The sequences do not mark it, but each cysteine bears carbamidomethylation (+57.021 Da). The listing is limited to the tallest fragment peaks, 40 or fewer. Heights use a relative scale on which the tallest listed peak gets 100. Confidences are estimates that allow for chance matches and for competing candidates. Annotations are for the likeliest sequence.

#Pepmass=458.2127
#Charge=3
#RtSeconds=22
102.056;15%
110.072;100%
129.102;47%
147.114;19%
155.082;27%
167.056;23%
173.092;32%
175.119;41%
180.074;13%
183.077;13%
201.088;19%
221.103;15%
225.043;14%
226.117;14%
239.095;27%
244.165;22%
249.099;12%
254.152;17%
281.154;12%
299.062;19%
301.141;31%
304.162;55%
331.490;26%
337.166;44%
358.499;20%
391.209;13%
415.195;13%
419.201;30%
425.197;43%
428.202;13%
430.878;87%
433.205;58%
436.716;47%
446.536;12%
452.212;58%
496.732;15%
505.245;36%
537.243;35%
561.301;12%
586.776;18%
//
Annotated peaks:
- 102.056: a1
- 110.072: imm. H
- 173.092: a2
- 175.119: y1
- 183.077: b2-H2O
- 201.088: b2
- 281.154: y4²⁺
- 304.162: y2
- 358.499: y8³⁺
- 415.195: y3-H2O
- 419.201: b4-H2O
- 433.205: y3
- 452.212: precursor-H2O³⁺
- 505.245: y8-CH4SO²⁺
- 537.243: y8²⁺
- 561.301: y4
- 586.776: y9²⁺
Ranking: {"EAVHM[Oxidation]NNKEER": "almost certain"}
PTMs: oxidation on M5
Formula: C54H89N19O21S
Theoretical neutral mass: 1371.6201 Da
Matched intensity: 49%
Bond coverage: 6 of 10
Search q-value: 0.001
Precursor neutral mass: 1371.616 Da
Order not fixed by the main ion series: E1-A2, H4-N7

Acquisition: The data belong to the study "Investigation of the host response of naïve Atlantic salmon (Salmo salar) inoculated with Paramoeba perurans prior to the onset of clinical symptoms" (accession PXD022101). Sample: Salmo salar. Serum diluted in Tris/SDS buffer, reduced with DTT, FASP clean-up, iodoacetamide alkylation, trypsin digestion, C18 StageTip desalting; 60 min C18 nanoLC gradient, Q Exactive data-dependent top-12 HCD, label-free. Conditions of this sample: material: blood serum. The digest was prepared with trypsin. Instrument: Q Exactive; fragmentation: HCD.